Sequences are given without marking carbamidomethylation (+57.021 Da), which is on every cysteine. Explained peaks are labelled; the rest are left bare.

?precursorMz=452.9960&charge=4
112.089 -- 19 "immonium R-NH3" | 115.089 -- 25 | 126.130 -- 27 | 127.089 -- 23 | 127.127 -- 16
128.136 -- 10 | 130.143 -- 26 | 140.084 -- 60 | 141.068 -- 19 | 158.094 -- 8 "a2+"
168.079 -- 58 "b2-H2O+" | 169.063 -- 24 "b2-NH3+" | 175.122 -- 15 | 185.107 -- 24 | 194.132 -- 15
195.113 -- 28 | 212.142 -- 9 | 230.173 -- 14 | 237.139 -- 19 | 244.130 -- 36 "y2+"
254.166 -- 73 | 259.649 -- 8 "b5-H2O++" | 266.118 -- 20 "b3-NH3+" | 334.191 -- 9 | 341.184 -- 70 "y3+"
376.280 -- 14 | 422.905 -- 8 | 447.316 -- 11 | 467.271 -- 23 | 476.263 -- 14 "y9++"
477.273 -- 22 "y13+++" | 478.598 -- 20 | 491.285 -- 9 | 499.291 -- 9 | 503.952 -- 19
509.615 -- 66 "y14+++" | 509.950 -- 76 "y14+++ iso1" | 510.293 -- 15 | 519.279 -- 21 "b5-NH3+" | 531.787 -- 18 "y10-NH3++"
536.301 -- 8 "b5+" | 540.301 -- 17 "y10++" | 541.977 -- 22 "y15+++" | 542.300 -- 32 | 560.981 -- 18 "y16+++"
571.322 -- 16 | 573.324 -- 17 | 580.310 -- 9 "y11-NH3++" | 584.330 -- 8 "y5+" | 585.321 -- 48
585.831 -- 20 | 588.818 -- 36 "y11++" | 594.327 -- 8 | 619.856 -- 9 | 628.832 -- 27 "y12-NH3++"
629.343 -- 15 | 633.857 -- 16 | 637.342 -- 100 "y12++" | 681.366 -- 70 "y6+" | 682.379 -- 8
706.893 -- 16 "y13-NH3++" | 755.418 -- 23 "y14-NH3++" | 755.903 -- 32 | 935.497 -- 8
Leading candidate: QGPPRPPQGGRPSRPPQ
Conf.: 99%
Could also be: none close
Modifications: none; Calculated mass: 1807.9554 Da; Precursor error: -0.3 ppm; Precursor neutral mass: 1807.955 Da

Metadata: The sample was prepared from Homo sapiens. Conditions of this sample: material: induced sputum supernatant. Ions fragmented via HCD.